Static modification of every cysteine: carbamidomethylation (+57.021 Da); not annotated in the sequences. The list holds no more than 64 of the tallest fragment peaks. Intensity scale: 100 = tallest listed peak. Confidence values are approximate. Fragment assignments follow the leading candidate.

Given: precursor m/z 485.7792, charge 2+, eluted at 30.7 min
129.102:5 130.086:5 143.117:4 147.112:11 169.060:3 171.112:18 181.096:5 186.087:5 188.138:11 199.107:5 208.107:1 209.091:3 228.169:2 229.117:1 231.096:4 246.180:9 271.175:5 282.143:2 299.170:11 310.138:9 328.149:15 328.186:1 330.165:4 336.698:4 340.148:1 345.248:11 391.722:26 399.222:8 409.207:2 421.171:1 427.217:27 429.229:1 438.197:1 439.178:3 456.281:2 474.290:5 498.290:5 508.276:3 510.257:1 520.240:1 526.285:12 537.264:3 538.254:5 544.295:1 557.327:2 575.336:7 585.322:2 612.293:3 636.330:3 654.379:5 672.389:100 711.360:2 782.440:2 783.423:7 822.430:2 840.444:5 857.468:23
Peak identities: 129.102 = y1-H2O | 130.086 = y1-NH3 | 143.117 = a2 | 147.112 = y1 | 171.112 = b2 | 181.096 = PT-H2O internal | 186.087 = GQ internal | 199.107 = PT internal | 228.169 = y2-H2O | 229.117 = EV internal | 231.096 = TE internal | 246.180 = y2 | 271.175 = a3 | 282.143 = b3-NH3 | 299.170 = b3 | 310.138 = PTE-H2O internal | 328.149 = PTE internal | 328.186 = y6-NH3 2+ | 330.165 = TEV internal | 336.698 = y6 2+ | 345.248 = y3 | 391.722 = y7-H2O 2+ | 427.217 = PTEV internal | 429.229 = TEVV internal | 456.281 = y4-H2O | 474.290 = y4 | 526.285 = PTEVV internal | 557.327 = y5-H2O | 575.336 = y5 | 654.379 = y6-H2O | 672.389 = y6 | 782.440 = y7-H2O | 783.423 = y7-NH3 | 840.444 = y8-NH3 | 857.468 = y8
What it could be: {"IGQPTEVVK": 0.99}
Chemical formula: C43H75N11O14
Theoretical neutral mass: 969.5495 Da
Intensity explained: 85%
Protein: Mitochondrial brown fat uncoupling protein 1 (UCP1, P25874)
Taxon: Homo sapiens
Residues whose order the peaks leave open: none

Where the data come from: The sample is from Homo sapiens. MS/MS fragmentation: HCD.